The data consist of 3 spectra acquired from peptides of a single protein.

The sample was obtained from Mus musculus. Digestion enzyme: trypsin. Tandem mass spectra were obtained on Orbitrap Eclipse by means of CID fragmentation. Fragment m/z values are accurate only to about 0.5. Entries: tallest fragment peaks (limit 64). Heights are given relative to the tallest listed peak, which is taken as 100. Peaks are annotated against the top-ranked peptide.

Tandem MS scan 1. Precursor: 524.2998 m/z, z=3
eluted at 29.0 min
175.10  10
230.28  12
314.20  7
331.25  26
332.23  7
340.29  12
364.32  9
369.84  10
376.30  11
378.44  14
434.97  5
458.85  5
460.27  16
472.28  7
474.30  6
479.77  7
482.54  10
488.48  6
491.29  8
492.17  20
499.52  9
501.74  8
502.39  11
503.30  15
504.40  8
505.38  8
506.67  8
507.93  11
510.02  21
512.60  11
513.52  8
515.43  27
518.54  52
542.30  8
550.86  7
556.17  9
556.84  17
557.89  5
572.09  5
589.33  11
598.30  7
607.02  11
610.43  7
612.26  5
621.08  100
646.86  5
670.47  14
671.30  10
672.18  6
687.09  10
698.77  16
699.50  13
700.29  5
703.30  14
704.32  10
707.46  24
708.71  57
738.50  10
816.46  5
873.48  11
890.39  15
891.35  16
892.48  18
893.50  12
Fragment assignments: y1 = 175.10; y3 = 331.25; y4 = 460.27; y5 = 589.33; y6 = 703.30; y7 = 816.46; b2 = 499.52; b4 2+ = 378.44; b5 2+ = 434.97; b6 2+ = 492.17; b8 2+ = 621.08; b9 2+ = 670.47; b10 2+ = 698.77; b3-NH3 = 610.43; b4-NH3 = 738.50; prec-H2O 3+ = 518.54
Rank 1: [TMT6plex]-RIQQLNEEVGR, probability 0.99

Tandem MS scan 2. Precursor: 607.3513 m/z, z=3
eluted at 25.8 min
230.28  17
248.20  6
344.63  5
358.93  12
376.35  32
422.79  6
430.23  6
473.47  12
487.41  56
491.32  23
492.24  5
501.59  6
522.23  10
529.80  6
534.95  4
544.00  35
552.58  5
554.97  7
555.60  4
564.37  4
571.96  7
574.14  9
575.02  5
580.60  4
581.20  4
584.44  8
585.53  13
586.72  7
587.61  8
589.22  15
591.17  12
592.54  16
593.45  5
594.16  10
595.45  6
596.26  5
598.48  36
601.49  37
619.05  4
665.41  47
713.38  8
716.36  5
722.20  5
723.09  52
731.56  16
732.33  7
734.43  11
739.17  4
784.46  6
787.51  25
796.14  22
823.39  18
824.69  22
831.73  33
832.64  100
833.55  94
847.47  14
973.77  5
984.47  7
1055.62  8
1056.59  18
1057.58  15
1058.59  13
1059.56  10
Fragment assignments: y1 = 376.35; y2 = 491.32; y4 = 734.43; y5 = 847.47; y8 2+ = 731.56; b3 2+ = 422.79; b4 = 973.77; b4 2+ = 487.41; b5 2+ = 544.00; b7 2+ = 665.41; b8 2+ = 723.09; y3-NH3 = 589.22; b2 2+ or y4-H2O 2+ = 358.93; prec-H2O 3+ = 601.49; y2 isotope = 492.24
Rank 1: [TMT6plex]-EK[TMT6plex]QELQDDK[TMT6plex], probability 0.98

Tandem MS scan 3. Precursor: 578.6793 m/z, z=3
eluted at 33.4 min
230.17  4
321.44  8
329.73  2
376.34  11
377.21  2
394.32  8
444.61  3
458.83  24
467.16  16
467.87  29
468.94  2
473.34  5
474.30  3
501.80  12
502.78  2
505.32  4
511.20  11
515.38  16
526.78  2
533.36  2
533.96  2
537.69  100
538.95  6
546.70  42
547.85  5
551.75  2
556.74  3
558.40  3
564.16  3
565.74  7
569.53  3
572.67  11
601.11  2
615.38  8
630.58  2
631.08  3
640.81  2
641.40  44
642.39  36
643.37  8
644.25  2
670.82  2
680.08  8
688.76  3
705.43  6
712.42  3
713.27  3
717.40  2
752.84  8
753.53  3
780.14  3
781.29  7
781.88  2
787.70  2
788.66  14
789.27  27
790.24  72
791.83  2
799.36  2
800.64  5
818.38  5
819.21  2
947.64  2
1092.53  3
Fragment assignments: y1 = 376.34; y2 = 505.32; y4 = 705.43; y5 = 818.38; y6 = 947.64; y7 2+ = 538.95; y8 2+ = 717.40; b3 2+ = 394.32; b4 2+ = 458.83; b5 2+ = 515.38; b7 2+ = 615.38; b8 2+ = 680.08; y3-H2O = 558.40; b2-NH3 = 641.40; prec-H2O 3+ = 572.67; y1 isotope = 377.21; y5 isotope = 819.21
Rank 1: [TMT6plex]-AK[TMT6plex]EELEAEK[TMT6plex], probability 0.99

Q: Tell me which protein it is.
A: Nucleoprotein TPR (Tpr, F6ZDS4).